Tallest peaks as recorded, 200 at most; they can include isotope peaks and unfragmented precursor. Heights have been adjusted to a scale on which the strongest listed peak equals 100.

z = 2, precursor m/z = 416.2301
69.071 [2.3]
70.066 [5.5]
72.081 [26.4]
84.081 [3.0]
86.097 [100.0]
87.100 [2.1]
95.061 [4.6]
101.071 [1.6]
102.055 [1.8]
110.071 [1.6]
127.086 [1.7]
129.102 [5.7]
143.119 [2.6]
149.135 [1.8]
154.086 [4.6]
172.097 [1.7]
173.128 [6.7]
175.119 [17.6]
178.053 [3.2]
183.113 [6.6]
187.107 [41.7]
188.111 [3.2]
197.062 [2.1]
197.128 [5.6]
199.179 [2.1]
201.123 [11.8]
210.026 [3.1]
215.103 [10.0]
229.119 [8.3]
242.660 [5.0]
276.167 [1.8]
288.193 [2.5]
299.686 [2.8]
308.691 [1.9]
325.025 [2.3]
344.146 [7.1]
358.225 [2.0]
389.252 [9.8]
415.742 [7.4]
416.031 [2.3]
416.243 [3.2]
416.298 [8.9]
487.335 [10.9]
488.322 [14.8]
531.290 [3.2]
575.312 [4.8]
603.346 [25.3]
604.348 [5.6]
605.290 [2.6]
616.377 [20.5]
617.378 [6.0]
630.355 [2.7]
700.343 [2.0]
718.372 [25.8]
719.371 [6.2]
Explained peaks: 175.119 (y(1) +R); 276.167 (y(2) +T); 389.252 (y(3) +L); 488.322 (y(4) +V); 603.346 (y(5) +D); 718.372 (y(6) +D); 229.119 (b(2) +ID); 344.146 (b(3) +D); 201.123 (a(2)); 187.107 (DV-CO internal); 215.103 (DV internal); 72.081 (imm V); 86.097 (imm L/I); 87.100 (imm L/I isotope); 188.111 (DV-CO internal isotope); 604.348 (y(5) isotope); 719.371 (y(6) isotope)
Plausible peptides:
#1 IDDVLTR | 90%
Modified residues: none
Formula: C35H62N10O13
Calculated monoisotopic mass: 830.4498 Da
Precursor mass error: -5.0 ppm
Intensity explained: 67%
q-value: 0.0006
Order taken from the database: none

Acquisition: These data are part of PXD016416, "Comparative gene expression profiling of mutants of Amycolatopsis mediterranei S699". Sample origin: Amycolatopsis mediterranei S699. Proteome profiling compares wild type Amycolatopsis mediterranei S699 with the mutant DCO#34, which produces 24-desmethylrifamycin B, at 42 h and 96 h of growth to study how rifamycin and its analog are made. A strain that does not produce the analog serves as negative control. The proteins underwent trypsin digestion. MS instrument: Q Exactive.